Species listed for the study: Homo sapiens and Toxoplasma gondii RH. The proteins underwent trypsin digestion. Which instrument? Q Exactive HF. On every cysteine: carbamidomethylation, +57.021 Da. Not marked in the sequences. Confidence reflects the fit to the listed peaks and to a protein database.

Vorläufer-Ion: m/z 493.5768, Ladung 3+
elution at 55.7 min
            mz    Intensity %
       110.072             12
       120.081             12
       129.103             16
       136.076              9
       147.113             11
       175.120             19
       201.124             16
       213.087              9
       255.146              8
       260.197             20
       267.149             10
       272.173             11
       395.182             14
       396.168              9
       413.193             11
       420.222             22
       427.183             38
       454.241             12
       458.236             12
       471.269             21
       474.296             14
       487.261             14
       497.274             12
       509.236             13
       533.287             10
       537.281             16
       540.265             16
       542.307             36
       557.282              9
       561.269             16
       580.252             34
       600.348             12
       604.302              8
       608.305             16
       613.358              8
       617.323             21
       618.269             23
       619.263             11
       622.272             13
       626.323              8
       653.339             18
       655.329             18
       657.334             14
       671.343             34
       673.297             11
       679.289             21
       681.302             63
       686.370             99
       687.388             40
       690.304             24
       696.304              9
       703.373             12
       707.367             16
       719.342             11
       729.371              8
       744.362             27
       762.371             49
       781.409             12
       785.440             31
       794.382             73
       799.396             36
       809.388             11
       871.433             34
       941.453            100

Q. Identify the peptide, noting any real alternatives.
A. LGTEHFITCSTGR
Confidence: 99%

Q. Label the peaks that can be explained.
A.
* 110.072 = Imm-H
* 120.081 = Imm-F
* 175.120 = y1
* 420.222 = y4
* 580.252 = y5
* 681.302 = y6
* 794.382 = y7
* 941.453 = y8

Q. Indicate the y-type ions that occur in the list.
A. y1, y4, y5, y6, y7 and y8.

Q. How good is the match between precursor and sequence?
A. Computed m/z 493.5734, giving +6.9 ppm error.

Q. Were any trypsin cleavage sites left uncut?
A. No missed cleavages.